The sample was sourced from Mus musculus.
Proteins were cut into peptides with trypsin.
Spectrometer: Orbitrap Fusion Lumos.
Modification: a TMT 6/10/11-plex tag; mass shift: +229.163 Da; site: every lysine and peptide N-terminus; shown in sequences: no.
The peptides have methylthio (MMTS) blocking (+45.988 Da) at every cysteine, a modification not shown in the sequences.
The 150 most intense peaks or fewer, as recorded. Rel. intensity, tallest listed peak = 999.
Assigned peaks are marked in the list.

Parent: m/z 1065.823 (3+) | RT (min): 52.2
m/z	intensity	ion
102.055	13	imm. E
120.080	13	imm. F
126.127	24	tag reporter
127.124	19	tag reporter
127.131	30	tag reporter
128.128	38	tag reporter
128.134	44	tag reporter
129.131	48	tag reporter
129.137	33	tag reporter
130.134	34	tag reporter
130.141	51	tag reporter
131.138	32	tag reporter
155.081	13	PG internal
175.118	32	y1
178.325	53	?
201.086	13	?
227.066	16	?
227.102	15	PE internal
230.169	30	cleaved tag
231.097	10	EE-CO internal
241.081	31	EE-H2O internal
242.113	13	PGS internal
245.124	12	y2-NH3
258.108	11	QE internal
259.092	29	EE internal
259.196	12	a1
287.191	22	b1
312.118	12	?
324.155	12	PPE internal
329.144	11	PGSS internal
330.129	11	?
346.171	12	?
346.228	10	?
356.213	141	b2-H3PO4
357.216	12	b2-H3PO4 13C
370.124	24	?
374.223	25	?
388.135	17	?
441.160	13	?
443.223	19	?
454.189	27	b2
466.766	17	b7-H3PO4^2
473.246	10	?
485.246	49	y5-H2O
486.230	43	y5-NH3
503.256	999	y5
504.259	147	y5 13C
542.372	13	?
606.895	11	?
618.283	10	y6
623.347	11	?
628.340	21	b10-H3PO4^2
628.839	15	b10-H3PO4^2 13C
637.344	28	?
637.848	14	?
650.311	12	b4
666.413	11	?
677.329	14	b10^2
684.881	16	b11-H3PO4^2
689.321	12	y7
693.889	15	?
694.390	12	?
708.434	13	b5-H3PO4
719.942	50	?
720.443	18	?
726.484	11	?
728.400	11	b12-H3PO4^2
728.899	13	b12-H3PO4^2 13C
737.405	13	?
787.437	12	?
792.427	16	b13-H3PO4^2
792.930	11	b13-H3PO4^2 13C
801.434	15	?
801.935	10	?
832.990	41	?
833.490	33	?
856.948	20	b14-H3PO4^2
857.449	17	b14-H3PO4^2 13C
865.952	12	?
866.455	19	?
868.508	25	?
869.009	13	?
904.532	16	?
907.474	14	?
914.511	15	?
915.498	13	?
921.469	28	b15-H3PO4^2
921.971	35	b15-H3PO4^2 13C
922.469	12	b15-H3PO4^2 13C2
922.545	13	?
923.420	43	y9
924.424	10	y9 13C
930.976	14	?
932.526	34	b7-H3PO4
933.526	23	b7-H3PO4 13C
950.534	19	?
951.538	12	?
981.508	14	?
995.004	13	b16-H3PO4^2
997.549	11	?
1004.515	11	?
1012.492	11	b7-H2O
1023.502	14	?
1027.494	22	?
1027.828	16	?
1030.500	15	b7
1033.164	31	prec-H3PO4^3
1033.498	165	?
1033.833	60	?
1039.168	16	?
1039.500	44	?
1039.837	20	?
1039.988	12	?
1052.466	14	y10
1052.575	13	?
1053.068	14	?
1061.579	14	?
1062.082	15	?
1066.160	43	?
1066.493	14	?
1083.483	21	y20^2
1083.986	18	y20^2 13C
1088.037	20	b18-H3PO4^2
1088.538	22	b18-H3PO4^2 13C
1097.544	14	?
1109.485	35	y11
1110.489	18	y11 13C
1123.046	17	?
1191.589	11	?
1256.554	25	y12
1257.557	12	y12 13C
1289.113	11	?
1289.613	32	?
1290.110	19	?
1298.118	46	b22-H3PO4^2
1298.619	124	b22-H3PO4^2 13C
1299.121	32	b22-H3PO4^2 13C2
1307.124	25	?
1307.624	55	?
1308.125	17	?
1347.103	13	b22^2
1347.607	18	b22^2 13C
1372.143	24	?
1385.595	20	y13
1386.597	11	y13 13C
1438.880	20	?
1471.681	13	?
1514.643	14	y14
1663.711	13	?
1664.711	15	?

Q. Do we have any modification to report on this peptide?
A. Yes, it is modified: phosphorylation on S2.

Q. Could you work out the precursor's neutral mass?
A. 3194.447 Da, calculated as (m/z − 1.00728) × 3.

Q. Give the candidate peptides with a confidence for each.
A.
1) GS(ph)PVRHSPPELSQEEFGESFADPGSSR (secure, 99%)